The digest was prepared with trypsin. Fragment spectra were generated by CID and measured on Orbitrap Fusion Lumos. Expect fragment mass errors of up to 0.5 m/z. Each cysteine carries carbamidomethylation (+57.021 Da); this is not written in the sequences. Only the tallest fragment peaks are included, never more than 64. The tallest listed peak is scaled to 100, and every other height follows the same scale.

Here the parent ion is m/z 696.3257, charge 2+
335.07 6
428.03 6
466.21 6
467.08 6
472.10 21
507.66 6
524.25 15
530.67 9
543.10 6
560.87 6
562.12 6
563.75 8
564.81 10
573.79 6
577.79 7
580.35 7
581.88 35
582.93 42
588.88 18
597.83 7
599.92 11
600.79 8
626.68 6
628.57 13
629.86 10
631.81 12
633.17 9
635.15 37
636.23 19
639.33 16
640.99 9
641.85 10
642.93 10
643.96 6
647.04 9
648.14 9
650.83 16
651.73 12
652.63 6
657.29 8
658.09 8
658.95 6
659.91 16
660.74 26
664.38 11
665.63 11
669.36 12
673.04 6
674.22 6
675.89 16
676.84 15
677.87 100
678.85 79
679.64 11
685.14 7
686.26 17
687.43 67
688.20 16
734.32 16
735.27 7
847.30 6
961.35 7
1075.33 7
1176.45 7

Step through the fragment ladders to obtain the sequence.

Converting the precursor at m/z 696.3257 (2+) to neutral mass gives 1390.637 Da.

We read the y series from the C-terminus, starting from water plus a proton (19.018):
y2 335.07: +316.05 = possibly C(+57.02) + R (order not shown)
y3 472.10: +137.03 = H
y4 635.15: +163.05 = Y
y5 734.32: +99.17 = V
y6 847.30: +112.98 = L/I
y7 961.35: +114.05 = N
y8 1075.33: +113.98 = N
y9 1176.45: +101.12 = T
Final y -> MH+: 215.19 = possibly K/Q + S, or N + T (order not shown)

What the steps support is {215.19}TNNLVYH{316.05}; they leave the rest open. Read L as L or I.

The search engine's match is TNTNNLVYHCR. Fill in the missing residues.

215.19 = TN (calculated 215.091)
316.05 = C[+57.0215]R (calculated 316.132)
Total: 1390.641 Da calculated, 1390.637 Da from the precursor.

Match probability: 99%
Explained peaks: 335.07 [y2]; 472.10 [y3]; 588.88 [y9 2+]; 635.15 [y4]; 636.23 [y4 isotope]; 658.09 [b6]; 687.43 [parent-H2O 2+]; 734.32 [y5]; 735.27 [y5 isotope]; 847.30 [y6]; 961.35 [y7]; 1075.33 [y8]; 1176.45 [y9]